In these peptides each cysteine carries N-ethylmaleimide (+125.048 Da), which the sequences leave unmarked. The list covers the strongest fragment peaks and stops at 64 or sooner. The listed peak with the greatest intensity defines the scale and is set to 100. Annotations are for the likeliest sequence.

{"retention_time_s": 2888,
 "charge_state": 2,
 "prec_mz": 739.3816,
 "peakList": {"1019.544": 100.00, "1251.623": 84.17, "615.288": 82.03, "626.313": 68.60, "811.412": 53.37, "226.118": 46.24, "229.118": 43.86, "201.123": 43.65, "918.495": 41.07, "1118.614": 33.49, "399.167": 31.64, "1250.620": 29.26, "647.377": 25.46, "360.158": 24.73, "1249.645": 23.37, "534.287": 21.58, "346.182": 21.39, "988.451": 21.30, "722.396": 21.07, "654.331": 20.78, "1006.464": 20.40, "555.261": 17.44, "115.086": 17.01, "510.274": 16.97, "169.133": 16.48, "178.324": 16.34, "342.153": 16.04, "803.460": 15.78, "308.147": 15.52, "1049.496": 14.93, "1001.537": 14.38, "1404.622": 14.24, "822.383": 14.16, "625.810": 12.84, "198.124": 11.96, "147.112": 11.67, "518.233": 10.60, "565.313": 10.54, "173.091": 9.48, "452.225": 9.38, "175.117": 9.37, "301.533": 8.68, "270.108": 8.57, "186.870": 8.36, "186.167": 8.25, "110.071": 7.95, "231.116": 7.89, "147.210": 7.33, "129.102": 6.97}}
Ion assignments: 129.102 -> y1-H2O, 147.112 -> y1, 201.123 -> a2, 229.118 -> b2, 342.153 -> b3-H2O, 360.158 -> b3, 510.274 -> y10++, 534.287 -> y5, 647.377 -> y6, 803.460 -> y8, 918.495 -> y9, 1001.537 -> y10-H2O, 1019.544 -> y10, 1118.614 -> y11, 1249.645 -> y12
Suggested sequence: EVMVTDGVIGTQTK
Posterior probability: 0.99
Modified residues: none | Chemical formula: C62H108N16O23S | Calculated monoisotopic mass: 1476.7494 Da | Matched intensity: 37% | Bonds covered: 8 of 13 | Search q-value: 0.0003 | Precursor neutral mass: 1476.749 Da

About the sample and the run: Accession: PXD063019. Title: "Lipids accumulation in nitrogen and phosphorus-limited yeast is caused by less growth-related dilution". Species listed for the study: Yarrowia lipolytica and Rhodotorula toruloides. Sample conditions: strain: IFO0880; material: cells; method: label-free data-dependent acquisition, Orbitrap Fusion Lumos. The proteins underwent trypsin digestion. Fragmentation used: HCD.